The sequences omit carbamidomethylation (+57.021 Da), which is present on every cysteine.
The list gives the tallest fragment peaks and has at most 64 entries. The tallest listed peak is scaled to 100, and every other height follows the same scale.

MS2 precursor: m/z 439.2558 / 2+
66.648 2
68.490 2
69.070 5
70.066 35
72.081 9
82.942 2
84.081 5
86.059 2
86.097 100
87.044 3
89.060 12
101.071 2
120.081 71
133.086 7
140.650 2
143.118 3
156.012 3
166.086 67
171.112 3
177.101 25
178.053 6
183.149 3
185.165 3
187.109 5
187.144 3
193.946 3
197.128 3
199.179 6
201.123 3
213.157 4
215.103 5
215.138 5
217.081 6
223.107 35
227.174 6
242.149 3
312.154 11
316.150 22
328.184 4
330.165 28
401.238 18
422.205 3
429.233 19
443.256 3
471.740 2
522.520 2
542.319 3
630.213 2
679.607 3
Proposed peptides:
* ITDVIIGF (near certain, 99%)
Modified residues: none | Molecular formula: C42H68N8O12 | Theoretical neutral mass: 876.4957 Da | Mass error: +1.6 ppm | Bonds covered: 6 of 7 | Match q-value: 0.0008 | Protein match: Myosin-9 (Myh9, Q62812) | Cleavage: one end was not made by the enzyme
Labelled peaks:
* 166.086 = y1+
* 223.107 = y2+
* 215.138 = b2+
* 330.165 = b3+
* 429.233 = b4+
* 542.319 = b5+
* 197.128 = b2-H2O+
* 312.154 = b3-H2O+
* 187.144 = a2+
* 401.238 = a4+
* 143.118 = int. IG-CO
* 171.112 = int. IG
* 185.165 = int. VI-CO
* 187.109 = int. DV-CO
* 199.179 = int. II-CO
* 213.157 = int. VI
* 215.103 = int. DV
* 217.081 = int. TD
* 227.174 = int. II
* 316.150 = int. TDV
* 328.184 = int. DVI
* 72.081 = imm(V)
* 86.097 = imm(L/I)
* 120.081 = imm(F)

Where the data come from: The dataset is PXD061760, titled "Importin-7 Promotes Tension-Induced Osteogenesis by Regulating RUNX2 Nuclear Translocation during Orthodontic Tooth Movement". The biological source of the sample is Rattus norvegicus. Sample conditions: material: bone marrow mesenchymal stem cells (lysate); pull-down: anti-IPO7 antibody; extract: immunoprecipitate. The sample was digested using trypsin. The instrument was Q Exactive. Processing: isotope clusters collapsed and converted to charge 1; other peaks left as measured.